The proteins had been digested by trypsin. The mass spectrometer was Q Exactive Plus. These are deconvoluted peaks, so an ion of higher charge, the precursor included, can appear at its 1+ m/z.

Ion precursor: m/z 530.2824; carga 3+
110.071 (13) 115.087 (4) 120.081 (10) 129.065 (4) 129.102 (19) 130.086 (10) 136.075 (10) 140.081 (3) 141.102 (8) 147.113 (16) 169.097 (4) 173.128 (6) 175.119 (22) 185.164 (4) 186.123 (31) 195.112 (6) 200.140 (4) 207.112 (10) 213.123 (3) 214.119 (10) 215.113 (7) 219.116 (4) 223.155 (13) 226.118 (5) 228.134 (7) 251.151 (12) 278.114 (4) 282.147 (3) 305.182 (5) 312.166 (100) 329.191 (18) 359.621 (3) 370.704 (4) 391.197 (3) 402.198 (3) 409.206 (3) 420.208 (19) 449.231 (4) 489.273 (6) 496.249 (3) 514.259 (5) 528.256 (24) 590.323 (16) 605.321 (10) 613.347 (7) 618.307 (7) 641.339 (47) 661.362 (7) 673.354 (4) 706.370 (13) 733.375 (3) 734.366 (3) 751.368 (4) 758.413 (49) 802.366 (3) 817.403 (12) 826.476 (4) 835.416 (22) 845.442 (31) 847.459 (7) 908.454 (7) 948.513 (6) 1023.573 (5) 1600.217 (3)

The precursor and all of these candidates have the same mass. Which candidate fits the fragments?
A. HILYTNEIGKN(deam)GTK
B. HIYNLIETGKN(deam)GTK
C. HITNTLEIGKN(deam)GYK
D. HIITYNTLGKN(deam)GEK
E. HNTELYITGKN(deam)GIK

Answer: B (HIYNLIETGKN(deam)GTK).

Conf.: firm, 99%
Ion assignments: y1 (147.113) | y3 (305.182) | y4 (420.208) | y6 (605.321) | y7 (706.370) | y8 (835.416) | b2 (251.151) | b4 (528.256) | b5 (641.339) | y1-H2O (129.102) | y1-NH3 (130.086) | y4-H2O (402.198) | y8-H2O (817.403) | y8-H2O^2 (409.206) | b5-H2O^2 (312.166) | a2 (223.155) | a5 (613.347) | internal GK (186.123) | internal NL-CO (200.140) | internal NL (228.134) | internal YN (278.114) | internal IYN (391.197) | immonium H (110.071) | immonium Y (136.075)